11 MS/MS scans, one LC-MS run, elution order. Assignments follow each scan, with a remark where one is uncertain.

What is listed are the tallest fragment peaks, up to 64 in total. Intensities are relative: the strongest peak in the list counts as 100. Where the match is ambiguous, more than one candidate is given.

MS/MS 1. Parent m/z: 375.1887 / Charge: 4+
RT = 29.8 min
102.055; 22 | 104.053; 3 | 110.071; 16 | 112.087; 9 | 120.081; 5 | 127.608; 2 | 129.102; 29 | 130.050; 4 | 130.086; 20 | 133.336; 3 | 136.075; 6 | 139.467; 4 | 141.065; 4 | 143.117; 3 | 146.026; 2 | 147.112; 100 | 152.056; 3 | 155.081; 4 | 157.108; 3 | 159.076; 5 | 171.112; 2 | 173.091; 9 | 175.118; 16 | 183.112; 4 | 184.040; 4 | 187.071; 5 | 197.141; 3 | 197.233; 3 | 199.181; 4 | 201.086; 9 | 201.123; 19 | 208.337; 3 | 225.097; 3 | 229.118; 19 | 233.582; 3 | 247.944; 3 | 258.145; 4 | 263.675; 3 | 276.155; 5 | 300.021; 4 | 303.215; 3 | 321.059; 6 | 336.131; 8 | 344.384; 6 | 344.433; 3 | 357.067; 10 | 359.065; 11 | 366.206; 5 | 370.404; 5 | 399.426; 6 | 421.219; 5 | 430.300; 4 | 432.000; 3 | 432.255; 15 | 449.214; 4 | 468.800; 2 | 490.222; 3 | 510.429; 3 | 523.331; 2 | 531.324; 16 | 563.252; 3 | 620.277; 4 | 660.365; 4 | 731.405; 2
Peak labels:
102.055,a1+
175.118,y1+
531.324,y4+
110.071,immonium H
432.255,y3+
112.087,immonium R-NH3
336.131,b3-H2O+
366.206,y6++
449.214,b4-H2O+
660.365,y5+
620.277,b6-H2O+
157.108,y1-H2O+
303.215,y2+
563.252,b5-H2O+
731.405,y6+
Proposed peptide: ESHLNGEAEVEKR
Match confidence: firm
Alternative assignments: none in contention

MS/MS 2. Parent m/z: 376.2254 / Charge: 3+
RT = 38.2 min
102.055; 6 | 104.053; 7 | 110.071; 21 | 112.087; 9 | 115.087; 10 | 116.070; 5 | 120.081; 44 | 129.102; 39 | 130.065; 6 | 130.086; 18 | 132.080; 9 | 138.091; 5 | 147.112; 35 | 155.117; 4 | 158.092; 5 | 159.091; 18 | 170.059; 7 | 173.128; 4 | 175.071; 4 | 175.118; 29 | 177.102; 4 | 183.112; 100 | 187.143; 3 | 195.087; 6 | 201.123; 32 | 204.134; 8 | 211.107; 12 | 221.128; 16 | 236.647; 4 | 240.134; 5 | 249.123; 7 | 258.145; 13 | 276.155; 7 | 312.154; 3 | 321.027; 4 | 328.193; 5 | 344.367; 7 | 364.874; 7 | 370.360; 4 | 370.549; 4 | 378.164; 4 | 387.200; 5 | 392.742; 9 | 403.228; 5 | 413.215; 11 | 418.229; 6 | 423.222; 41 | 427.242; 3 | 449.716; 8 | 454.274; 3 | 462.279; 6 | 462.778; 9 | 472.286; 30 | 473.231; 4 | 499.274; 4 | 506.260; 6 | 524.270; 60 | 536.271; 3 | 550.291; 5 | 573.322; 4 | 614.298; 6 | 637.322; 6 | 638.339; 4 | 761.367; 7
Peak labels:
472.286,y4+
175.118,y1+
159.091,immonium W
112.087,immonium R-NH3
392.742,y7++
462.279,y8-NH3++
158.092,y1-NH3+
328.193,b5++
370.549,precursor-NH3+++
499.274,b4+
236.647,y4++
454.274,y4-H2O+
427.242,b7++
Proposed peptide: WRGVRPTVR
Match confidence: firm
Alternative assignments: none in contention

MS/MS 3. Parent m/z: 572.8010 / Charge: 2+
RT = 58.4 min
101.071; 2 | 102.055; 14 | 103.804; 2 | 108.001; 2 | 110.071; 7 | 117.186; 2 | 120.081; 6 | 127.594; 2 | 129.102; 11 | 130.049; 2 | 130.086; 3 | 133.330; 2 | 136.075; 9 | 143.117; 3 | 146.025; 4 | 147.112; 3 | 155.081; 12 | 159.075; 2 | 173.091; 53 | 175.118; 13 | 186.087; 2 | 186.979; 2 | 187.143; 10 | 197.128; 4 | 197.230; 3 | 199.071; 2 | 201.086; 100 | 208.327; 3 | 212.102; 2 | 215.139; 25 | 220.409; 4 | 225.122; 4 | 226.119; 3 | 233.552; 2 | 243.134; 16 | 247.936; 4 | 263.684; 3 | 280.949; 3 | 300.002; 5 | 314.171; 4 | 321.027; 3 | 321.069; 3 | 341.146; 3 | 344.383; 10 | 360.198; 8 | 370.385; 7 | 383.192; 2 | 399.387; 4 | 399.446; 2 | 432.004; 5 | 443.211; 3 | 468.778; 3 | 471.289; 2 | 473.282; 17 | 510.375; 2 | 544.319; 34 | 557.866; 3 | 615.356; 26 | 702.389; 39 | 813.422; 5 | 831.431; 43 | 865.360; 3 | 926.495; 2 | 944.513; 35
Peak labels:
201.086,b2+
173.091,a2+
831.431,y8+
702.389,y7+
944.513,y9+
544.319,y5+
615.356,y6+
215.139,internal-EL-CO
473.282,y4+
243.134,internal-EL
102.055,immonium E
175.118,y1+
360.198,y3+
813.422,y8-H2O+
314.171,b3+
225.122,internal-EL-H2O
443.211,b4+
159.075,internal-SA
186.087,internal-NA
926.495,y9-H2O+
Proposed peptide: AELESAALNAR
Match confidence: firm
Alternative assignments: none in contention

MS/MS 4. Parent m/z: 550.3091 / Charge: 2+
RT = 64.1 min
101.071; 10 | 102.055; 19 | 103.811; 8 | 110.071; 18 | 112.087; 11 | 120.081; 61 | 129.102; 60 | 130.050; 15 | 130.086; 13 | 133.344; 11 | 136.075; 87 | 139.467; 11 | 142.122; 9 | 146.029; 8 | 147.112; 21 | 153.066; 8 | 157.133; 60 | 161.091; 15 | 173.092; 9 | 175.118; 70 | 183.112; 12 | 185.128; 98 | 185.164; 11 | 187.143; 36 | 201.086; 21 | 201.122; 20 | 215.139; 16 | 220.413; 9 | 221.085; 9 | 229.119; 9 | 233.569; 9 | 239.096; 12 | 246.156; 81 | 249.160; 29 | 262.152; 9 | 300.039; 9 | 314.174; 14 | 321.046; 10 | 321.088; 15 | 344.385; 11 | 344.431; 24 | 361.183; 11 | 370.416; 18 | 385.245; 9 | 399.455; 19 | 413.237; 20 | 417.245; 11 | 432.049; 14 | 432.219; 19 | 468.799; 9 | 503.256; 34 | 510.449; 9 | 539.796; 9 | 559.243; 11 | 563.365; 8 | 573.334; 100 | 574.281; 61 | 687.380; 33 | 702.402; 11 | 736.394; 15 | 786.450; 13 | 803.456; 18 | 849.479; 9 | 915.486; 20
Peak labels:
573.334,y5+
185.128,b2+
175.118,y1+
157.133,a2+
687.380,y6+
915.486,y8+
413.237,b4+
102.055,immonium E
314.174,b3+
786.450,y7+
112.087,immonium R-NH3
385.245,a4+
Proposed peptide: LAEVNVADLR
Match confidence: speculative
Alternative assignments: LEAVNVADLR - speculative

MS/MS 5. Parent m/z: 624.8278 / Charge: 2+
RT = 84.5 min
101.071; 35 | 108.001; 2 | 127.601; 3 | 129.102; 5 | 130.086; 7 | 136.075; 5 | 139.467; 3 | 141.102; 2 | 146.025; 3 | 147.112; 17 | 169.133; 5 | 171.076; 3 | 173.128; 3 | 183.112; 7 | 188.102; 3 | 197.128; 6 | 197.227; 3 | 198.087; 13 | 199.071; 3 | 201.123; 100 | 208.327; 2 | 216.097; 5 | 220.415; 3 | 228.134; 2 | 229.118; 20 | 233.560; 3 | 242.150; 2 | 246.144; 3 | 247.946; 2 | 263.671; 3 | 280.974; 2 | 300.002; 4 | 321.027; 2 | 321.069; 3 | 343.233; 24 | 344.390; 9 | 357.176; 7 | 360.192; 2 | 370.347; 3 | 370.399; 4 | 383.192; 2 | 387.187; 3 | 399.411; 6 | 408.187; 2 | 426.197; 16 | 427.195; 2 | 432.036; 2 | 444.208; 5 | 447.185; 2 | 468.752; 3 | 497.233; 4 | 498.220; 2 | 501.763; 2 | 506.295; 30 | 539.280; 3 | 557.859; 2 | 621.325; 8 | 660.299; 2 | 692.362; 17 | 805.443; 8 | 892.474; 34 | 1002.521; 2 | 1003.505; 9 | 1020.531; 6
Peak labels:
201.123,a2+
101.071,immonium Q
892.474,y8+
506.295,y4+
343.233,y3+
229.118,b2+
147.112,y1+
692.362,y6+
426.197,b4-H2O+
198.087,internal-QS-H2O
1003.505,y9-NH3+
805.443,y7+
621.325,y5+
130.086,y1-NH3+
357.176,b3+
1020.531,y9+
197.128,internal-PV
129.102,y1-H2O+
169.133,internal-PV-CO
444.208,b4+
216.097,internal-QS
136.075,immonium Y
188.102,internal-QS-CO
387.187,internal-SIAD
539.280,b5-H2O+
501.763,y9-H2O++
447.185,internal-ADYP
1002.521,y9-H2O+
242.150,internal-LQ
360.192,internal-YPV
Proposed peptide: DLQSIADYPVK
Match confidence: firm
Alternative assignments: none in contention

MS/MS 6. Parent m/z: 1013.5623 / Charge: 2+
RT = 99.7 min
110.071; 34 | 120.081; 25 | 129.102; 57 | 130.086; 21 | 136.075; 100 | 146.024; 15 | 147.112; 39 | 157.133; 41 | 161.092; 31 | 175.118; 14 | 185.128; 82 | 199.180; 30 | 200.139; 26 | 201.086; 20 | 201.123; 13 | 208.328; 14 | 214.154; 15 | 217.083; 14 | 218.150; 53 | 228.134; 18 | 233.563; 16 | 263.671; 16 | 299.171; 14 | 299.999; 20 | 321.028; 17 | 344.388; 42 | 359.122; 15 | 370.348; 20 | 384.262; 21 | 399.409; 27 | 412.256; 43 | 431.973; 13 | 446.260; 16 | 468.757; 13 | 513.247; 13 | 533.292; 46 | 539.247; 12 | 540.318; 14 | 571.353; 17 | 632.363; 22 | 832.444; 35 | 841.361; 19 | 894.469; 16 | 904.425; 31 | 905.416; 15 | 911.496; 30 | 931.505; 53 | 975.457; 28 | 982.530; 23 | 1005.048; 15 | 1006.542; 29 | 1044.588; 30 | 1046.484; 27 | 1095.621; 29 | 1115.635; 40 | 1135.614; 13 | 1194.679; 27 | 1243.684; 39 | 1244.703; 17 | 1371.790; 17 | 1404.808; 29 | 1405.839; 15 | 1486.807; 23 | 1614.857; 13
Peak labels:
185.128,b2+
129.102,y1-H2O+
218.150,y2+
931.505,y9+
533.292,y5+
412.256,b4+
157.133,a2+
1115.635,y11+
147.112,y1+
1243.684,y12+
832.444,y8+
911.496,b8+
1044.588,y10+
1095.621,b10+
1194.679,b11+
200.139,y2-H2O+
1486.807,y14+
982.530,b9+
632.363,y6+
130.086,y1-NH3+
384.262,a4+
201.086,internal-AE
228.134,internal-LN
1371.790,y13+
894.469,b8-NH3+
446.260,y4+
1005.048,precursor-NH3++
299.171,b3+
217.083,internal-SE
540.318,b5+
201.123,y2-NH3+
1614.857,y15+
Proposed peptide: ALNLQDKQAIVAEVSEVAK
Match confidence: firm
Alternative assignments: none in contention

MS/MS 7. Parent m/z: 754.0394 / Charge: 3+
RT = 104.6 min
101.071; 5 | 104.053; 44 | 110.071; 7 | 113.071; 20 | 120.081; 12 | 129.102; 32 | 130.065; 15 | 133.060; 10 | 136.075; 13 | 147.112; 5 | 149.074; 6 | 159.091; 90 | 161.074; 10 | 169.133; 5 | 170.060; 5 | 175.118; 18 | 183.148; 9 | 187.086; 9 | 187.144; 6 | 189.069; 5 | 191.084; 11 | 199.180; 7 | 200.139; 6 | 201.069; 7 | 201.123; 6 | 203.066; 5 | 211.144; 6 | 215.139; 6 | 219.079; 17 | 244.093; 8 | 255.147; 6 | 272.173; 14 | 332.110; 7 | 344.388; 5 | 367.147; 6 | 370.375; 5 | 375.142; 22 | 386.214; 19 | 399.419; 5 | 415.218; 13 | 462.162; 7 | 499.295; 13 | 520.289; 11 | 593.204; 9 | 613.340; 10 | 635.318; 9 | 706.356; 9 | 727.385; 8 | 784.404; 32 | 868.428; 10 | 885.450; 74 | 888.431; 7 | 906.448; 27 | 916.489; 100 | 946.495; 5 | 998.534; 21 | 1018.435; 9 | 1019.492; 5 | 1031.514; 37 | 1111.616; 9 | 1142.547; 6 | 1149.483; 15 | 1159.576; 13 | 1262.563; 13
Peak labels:
159.091,immonium W
885.450,y8+
104.053,immonium M
784.404,y7+
375.142,b3+
998.534,y9+
386.214,y3+
175.118,y1+
1149.483,b9+
272.173,y2+
1262.563,b10+
499.295,y4+
868.428,y8-NH3+
613.340,y5+
161.074,a2+
706.356,y12-NH3++
1111.616,y10+
1018.435,b8+
727.385,y6+
255.147,y2-NH3+
215.139,internal-IT
187.144,internal-IT-CO
189.069,b2+
Proposed peptide: GMWVDDKWMLITGNNLNPR
Match confidence: firm
Alternative assignments: none in contention
Another precursor seems to contribute: MSMQDPIADMLTR (2+, m/z 754.85): b2+ 219.079, y4+ 520.289, b5+ 593.204, y5+ 635.318, y8+ 916.489, y9+ 1031.514, y10+ 1159.576

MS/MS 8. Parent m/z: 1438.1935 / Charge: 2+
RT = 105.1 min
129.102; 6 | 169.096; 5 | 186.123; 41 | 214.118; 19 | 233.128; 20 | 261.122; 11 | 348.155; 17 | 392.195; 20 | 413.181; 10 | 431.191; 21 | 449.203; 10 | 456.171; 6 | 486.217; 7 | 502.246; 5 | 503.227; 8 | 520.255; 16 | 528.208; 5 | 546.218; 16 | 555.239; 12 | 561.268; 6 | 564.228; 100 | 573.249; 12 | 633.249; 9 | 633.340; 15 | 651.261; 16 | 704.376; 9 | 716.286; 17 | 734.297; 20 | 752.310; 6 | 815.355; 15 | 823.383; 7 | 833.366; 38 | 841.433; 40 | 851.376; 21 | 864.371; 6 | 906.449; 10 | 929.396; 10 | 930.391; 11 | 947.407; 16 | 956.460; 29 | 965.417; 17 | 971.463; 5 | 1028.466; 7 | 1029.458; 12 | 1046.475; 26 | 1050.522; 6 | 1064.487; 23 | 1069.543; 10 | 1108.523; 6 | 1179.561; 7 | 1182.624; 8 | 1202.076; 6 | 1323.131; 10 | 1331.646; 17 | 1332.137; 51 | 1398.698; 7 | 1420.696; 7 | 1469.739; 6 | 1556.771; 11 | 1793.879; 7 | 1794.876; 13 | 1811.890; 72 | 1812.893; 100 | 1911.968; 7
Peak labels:
1812.893,y17+ isotope
564.228,internal-PYSTD
1811.890,y17+
1332.137,y25++ isotope
186.123,a2+
841.433,y7+
956.460,y8+
1046.475,b10-H2O+
1064.487,b10+
233.128,internal-PY-CO
392.195,y3+
214.118,b2+
1331.646,y25++
348.155,internal-PYS
965.417,b9+
947.407,b9-H2O+
520.255,y4+
651.261,internal-PYSTDS
633.340,y5+
1794.876,y17-NH3+
261.122,internal-PY
1556.771,y14+
1069.543,y9+
449.203,internal-PYST
1323.131,y25-NH3++
906.449,y17++
704.376,y6+
1182.624,y10+
503.227,y4-NH3+
1793.879,y17-H2O+
1398.698,y12+
1469.739,y13+
864.371,b8+
129.102,y1-H2O+
561.268,b5+
502.246,y4-H2O+
Proposed peptide: NVPYSTDSTVPSASASELIDHALQMNK
Match confidence: firm
Alternative assignments: none in contention

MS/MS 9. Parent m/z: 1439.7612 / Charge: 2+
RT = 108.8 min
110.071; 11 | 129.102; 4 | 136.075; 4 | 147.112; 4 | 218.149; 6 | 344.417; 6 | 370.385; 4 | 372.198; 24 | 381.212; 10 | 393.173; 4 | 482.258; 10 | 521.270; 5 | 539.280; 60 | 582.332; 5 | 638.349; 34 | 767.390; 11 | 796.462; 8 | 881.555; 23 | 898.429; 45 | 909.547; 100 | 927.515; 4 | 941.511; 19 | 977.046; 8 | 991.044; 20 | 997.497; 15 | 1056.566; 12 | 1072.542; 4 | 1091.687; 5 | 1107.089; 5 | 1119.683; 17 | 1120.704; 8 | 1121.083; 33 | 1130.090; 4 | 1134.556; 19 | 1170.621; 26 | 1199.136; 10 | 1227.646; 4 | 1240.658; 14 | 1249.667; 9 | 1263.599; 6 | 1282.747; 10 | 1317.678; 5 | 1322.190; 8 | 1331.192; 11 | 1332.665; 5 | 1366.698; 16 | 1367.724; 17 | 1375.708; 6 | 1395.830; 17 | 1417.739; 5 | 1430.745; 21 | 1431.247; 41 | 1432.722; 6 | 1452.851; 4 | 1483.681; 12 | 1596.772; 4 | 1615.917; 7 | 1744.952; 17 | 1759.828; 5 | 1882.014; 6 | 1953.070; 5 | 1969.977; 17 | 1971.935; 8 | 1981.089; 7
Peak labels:
909.547,b9+
539.280,y5+
898.429,y8+
1431.247,precursor-NH3++
638.349,y6+
1121.083,b20++
1170.621,b21++
372.198,b4+
881.555,a9+
1430.745,precursor-H2O++
991.044,b18++
941.511,b17++
1134.556,y10+
1969.977,y17+
1395.830,b13+
1744.952,b16+
1119.683,b11+
1366.698,b25++
997.497,y9+
1240.658,b23-H2O++
1483.681,y13+
1056.566,b19++
1331.192,b24++
767.390,y7+
110.071,immonium H
1199.136,b22++
381.212,y3+
482.258,y4+
1282.747,b12+
1322.190,b24-H2O++
796.462,b8+
1981.089,b18+
1615.917,b15+
1263.599,y11+
218.149,y2+
1882.014,b17+
1091.687,a11+
582.332,b6+
1759.828,y15+
521.270,y5-H2O+
136.075,immonium Y
1452.851,b14+
1596.772,y14+
147.112,y1+
393.173,internal-GTYA
129.102,y1-H2O+
Proposed peptide: GGTRPITLIPIYIGYEHVMEVGTYAK
Match confidence: firm
Alternative assignments: none in contention

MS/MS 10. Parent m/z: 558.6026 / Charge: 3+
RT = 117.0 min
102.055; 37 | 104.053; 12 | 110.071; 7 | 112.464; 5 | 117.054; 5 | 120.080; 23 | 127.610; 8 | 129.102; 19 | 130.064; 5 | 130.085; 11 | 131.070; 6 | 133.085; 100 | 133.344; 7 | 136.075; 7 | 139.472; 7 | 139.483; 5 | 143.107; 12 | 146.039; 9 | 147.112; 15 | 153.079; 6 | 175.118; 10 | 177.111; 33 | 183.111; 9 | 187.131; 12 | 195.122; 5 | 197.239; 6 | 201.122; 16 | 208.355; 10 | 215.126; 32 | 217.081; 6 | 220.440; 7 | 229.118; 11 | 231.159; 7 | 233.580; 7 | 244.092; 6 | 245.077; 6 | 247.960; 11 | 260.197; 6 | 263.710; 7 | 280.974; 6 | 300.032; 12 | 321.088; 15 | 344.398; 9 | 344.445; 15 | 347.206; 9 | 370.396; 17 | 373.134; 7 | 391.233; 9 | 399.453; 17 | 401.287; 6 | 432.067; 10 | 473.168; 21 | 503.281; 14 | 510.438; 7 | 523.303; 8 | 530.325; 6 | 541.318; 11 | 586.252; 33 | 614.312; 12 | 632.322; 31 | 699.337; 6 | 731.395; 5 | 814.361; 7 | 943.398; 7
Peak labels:
102.055,immonium E
586.252,b5+
632.322,y5+
473.168,b4+
129.102,y1-H2O+
147.112,y1+
503.281,y4+
104.053,immonium M
614.312,y5-H2O+
130.085,y1-NH3+
373.134,internal-ENE
943.398,b8+
814.361,b7+
260.197,y2+
699.337,b6+
195.122,y3++
731.395,y6+
Proposed peptide: DPMELLDEVENELK
Match confidence: firm
Alternative assignments: none in contention

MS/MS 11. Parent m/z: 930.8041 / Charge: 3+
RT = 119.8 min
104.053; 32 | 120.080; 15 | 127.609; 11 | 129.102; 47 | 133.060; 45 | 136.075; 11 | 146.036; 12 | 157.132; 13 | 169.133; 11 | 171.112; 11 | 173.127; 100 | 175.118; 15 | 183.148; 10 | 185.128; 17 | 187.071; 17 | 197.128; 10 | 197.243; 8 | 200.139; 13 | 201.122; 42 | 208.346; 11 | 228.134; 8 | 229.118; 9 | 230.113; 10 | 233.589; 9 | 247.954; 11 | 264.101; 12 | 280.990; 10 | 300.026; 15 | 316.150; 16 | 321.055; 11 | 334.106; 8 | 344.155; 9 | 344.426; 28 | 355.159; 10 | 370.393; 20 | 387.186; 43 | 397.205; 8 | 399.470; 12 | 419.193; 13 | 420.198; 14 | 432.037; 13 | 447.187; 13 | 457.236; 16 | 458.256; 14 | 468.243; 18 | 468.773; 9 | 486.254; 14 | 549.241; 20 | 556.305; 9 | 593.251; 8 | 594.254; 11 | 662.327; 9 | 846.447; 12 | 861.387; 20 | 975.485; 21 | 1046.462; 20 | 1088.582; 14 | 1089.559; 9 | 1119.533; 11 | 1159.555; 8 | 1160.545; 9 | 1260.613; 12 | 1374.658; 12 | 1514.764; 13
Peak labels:
173.127,a2+
129.102,y1-H2O+
387.186,b4+
201.122,b2+
104.053,immonium M
1046.462,y9+
861.387,y7+
468.243,b5-H2O+
316.150,b3+
120.080,immonium F
458.256,a5+
486.254,b5+
1514.764,y13+
136.075,immonium Y
1160.545,b11-NH3+
1159.555,y10+
Proposed peptide: SIDAVVDVTNYVLLELGQPM[Oxidation]HAFDK
Match confidence: good
Alternative assignments: none in contention

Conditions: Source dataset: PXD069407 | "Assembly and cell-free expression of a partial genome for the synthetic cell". Sample details: material: cell-free expression reaction (PURE system); time: 16 h at 37 °C; extract: tryptic digest. Cleavage enzyme: trypsin. Note that the instrument was Q Exactive.